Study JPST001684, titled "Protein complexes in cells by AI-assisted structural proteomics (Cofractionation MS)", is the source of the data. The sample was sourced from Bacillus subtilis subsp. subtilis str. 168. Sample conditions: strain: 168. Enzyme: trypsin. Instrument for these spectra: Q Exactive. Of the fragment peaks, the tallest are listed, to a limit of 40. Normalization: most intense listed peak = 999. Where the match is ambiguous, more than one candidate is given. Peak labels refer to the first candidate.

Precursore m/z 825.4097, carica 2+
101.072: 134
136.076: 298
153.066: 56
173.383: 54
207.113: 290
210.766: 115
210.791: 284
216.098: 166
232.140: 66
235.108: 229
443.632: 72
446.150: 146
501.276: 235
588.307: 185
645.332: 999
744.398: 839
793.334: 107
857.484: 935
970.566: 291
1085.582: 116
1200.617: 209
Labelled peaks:
232.140 y(2)
501.276 y(5)
588.307 y(6)
645.332 y(7)
744.398 y(8)
857.484 y(9)
970.566 y(10)
1085.582 y(11)
1200.617 y(12)
235.108 b(2)
793.334 b(7)
207.113 a(2)
216.098 internal SQ
446.150 internal SQDD
101.072 immonium Q
136.076 immonium Y
Sequence: YASQDDIIVGSPTAGR
Estimated confidence: 99%
Mods: none; Calculated mass: 1648.8057 Da; Precursor error: -0.5 ppm; Cleavages seen: 10 of 15; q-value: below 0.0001; Protein: Surfactin synthase subunit 2 (srfAB, Q04747); Position in protein: 1302-1317; Observed mass: 1648.805 Da; Residues whose order the peaks leave open: Y1-A2, S3-Q4, P12-A14, G15-R16